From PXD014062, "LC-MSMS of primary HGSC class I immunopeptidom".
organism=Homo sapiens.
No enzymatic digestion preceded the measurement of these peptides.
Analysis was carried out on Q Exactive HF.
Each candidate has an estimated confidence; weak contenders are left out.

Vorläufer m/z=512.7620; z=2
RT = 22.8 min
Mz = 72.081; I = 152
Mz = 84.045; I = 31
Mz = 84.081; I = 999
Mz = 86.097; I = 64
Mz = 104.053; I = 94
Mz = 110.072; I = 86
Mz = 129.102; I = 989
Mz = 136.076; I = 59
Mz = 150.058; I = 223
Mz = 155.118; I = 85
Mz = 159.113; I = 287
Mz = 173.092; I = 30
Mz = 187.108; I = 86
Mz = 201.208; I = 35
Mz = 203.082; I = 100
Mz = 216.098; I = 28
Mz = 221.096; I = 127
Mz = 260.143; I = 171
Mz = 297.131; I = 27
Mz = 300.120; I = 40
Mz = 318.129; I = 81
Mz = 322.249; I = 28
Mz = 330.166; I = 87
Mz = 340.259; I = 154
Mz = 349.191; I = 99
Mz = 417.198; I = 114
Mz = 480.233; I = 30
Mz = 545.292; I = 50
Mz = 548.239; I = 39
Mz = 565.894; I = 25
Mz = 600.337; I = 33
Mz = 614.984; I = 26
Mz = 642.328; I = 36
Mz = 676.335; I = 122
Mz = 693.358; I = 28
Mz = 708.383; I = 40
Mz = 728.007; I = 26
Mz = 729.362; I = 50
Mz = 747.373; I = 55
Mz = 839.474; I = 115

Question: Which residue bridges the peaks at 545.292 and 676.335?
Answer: The gap comes to 131.043. The residue that fits is methionine (M), residue mass 131.040.

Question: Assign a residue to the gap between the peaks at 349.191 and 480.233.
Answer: The residue matching the gap of 131.042 is methionine (M), residue mass 131.040.

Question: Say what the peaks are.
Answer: y_1 +M (150.058) | y_2 +A (221.096) | y_3 +K (349.191) | y_4 +M (480.233) | b_5 (545.292) | b_6 +M (676.335) | immonium V (72.081) | immonium E-18 (84.045) | immonium K-17 (84.081) | immonium M (104.053)

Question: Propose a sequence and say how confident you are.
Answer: {"KSTEVMKAM": "firm, 99%"}

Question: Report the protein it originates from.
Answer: Charged multivesicular body protein 3 (CHMP3, Q9Y3E7), residues 106 to 114.

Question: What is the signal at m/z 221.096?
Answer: For m/z 221.096, the assignment is y_2: the last 2 residues (AM), charge 1+.

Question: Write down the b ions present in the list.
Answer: b5 and b6.